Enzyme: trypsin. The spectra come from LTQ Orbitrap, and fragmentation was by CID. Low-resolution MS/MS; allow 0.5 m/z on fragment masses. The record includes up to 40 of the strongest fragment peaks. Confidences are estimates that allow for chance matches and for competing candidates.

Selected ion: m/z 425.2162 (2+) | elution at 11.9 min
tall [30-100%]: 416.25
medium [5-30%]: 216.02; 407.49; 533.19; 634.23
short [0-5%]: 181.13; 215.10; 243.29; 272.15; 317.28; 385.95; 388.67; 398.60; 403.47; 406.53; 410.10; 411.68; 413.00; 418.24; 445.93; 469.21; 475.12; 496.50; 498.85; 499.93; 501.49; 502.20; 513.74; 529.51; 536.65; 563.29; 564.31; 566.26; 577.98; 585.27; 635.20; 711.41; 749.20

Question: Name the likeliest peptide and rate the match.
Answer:
  SQTFNPR	fairly high

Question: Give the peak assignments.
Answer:
| m/z | ion |
|---|---|
| 216.02 | b2 |
| 272.15 | y2 |
| 385.95 | y3 |
| 416.25 | prec-H2O(2+) |
| 533.19 | y4 |
| 577.98 | b5 |
| 634.23 | y5 |
| 635.20 | y5 iso1 |

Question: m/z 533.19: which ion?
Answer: Assignment for m/z 533.19: y4, i.e. the last 4 residues (FNPR), charge 1+.

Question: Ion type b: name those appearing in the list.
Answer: b2 and b5.

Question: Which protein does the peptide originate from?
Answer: Probable endonuclease 4 (nfo, A0A2T5IKC3), residues 274 to 280.